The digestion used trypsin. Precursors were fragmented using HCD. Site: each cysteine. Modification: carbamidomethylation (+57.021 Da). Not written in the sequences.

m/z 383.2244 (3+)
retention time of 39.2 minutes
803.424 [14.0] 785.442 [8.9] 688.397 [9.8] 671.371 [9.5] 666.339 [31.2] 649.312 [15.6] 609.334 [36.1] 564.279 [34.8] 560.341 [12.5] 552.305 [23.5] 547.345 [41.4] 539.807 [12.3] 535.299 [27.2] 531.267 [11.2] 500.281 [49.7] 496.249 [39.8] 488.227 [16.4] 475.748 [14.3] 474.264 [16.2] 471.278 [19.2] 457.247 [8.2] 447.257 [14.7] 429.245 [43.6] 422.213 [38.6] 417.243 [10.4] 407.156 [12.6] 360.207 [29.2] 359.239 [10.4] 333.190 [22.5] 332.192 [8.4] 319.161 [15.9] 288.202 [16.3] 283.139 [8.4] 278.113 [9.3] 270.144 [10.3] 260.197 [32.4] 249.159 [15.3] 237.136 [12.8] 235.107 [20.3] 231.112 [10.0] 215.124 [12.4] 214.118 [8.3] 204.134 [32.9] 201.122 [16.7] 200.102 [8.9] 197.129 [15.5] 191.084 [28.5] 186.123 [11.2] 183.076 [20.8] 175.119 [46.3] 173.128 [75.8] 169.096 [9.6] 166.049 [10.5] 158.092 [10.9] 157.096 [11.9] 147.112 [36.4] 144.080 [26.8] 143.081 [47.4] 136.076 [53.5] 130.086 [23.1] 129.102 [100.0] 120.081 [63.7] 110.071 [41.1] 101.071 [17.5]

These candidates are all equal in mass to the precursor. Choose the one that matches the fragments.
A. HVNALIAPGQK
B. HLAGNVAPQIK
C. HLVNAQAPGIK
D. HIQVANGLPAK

The answer is HVNALIAPGQK, option A.

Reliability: near certain, 99%
Peak identities: 129.102 y1-H2O | 500.281 y5 | 429.245 y4 | 110.071 Imm-H | 422.213 b4 | 147.112 y1 | 360.207 b7++ | 535.299 b5 | 130.086 y1-NH3 | 101.071 Imm-Q | 237.136 b2 | 215.124 y4++ | 332.192 y3 | 283.139 internal PGQ